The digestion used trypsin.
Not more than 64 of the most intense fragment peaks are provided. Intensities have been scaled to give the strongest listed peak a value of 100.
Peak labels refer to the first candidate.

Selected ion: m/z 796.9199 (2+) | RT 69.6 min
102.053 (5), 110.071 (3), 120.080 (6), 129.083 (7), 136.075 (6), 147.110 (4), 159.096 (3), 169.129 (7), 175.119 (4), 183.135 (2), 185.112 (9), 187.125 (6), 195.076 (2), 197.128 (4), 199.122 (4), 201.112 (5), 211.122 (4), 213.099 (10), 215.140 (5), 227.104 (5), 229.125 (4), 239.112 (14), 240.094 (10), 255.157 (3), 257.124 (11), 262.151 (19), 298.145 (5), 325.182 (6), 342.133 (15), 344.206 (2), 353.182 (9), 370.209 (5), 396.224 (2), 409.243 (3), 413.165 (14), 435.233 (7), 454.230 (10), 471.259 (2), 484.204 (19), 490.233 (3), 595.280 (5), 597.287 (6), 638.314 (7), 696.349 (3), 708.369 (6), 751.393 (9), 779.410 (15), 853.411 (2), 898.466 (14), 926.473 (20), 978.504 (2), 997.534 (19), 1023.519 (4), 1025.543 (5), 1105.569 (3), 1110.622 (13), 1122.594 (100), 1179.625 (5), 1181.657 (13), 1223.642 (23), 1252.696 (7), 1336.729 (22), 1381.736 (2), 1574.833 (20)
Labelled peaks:
y1 175.12
y2 262.15
y5 595.28
y6 708.37
y7 779.41
y8 926.47
y9 1025.54
y10 1122.59
y11 1223.64
y12 1336.73
b2 257.12
b3 370.21
b4 471.26
y10-NH3 1105.57
b2-H2O 239.11
b3-NH3 353.18
b4-NH3 454.23
int(PV) 197.13
int(LT) 215.14
F immonium 120.08
Top hit: QQLTPVFALFADSR - high
Mods: none; Error: -6.6 ppm; Intensity explained: 49%; Backbone bonds with an ion: 10 of 13; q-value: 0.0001; Measured neutral mass: 1591.825 Da
Probable second peptide in the scan: DPEAAIVFINDYVK [z=2] - b3 342.13, y3 409.24, b4 413.17, b5 484.20, b6 597.29, y5 638.31, y7 898.47, y8 997.53, y9 1110.62, y10 1181.66, y11 1252.70, y12 1381.74